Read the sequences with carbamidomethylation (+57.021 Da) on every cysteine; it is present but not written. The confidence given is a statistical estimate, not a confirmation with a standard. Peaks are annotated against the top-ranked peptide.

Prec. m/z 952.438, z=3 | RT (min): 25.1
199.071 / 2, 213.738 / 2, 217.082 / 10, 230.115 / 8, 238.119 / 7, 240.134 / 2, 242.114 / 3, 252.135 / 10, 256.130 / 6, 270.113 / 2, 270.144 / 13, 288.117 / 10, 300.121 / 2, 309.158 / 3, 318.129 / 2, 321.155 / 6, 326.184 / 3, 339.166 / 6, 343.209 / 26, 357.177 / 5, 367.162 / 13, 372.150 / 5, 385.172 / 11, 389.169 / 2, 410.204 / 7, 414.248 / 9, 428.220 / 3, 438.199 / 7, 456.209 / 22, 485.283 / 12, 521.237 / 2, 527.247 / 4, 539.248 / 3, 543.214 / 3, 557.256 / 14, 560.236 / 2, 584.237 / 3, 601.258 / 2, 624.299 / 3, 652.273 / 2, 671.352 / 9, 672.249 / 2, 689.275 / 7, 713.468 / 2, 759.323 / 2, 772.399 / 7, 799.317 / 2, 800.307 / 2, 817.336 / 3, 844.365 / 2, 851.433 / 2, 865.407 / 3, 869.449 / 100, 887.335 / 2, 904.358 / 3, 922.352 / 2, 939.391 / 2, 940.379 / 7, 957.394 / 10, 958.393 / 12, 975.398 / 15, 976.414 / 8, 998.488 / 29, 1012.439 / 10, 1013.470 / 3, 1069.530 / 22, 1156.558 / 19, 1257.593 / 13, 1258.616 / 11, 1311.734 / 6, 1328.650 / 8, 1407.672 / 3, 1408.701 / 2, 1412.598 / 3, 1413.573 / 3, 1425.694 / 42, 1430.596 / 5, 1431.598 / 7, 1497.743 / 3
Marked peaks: 199.071 -> b2-H2O, 217.082 -> b2, 230.115 -> internal TQ, 238.119 -> internal SAP-H2O, 240.134 -> internal APA, 252.135 -> internal PAT-H2O, 256.130 -> internal SAP, 270.144 -> internal PAT, 288.117 -> internal ASE, 300.121 -> b3-H2O, 318.129 -> b3, 326.184 -> y3-NH3, 343.209 -> y3, 357.177 -> internal PATS, 372.150 -> internal QNE, 385.172 -> internal PASE, 389.169 -> internal TSAE, 414.248 -> y4, 456.209 -> internal PASEA, 485.283 -> y5, 527.247 -> internal PTGEAA, 543.214 -> b5-NH3, 557.256 -> internal PATSAE, 560.236 -> b5, 671.352 -> y7, 672.249 -> b6-NH3, 689.275 -> b6, 772.399 -> y8, 799.317 -> b7-H2O, 800.307 -> b7-NH3, 817.336 -> b7, 851.433 -> y9-H2O, 869.449 -> y9, 887.335 -> b8-NH3, 904.358 -> b8, 957.394 -> b9-H2O, 958.393 -> b9-NH3, 975.398 -> b9, 998.488 -> y10, 1069.530 -> y11, 1156.558 -> y12, 1257.593 -> y13, 1328.650 -> y14, 1407.672 -> y15-H2O, 1412.598 -> b14-H2O, 1413.573 -> b14-NH3, 1425.694 -> y15, 1430.596 -> b14, 1431.598 -> b14 M+1
Candidate: SETQNEQSAPASEAPATSAEPTGEAAPAR 99%
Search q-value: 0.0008; Neutral mass: 2854.292 Da; Stretches of unproven order: S1-E2, Q4-N5, P10-A14, G23-E24, P27-R29

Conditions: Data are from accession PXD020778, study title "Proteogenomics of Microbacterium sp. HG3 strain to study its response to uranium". This one is from Microbacterium sp. Sample details: strain: HG3. The protein sample was treated with trypsin for digestion. Instrument: Q Exactive HF.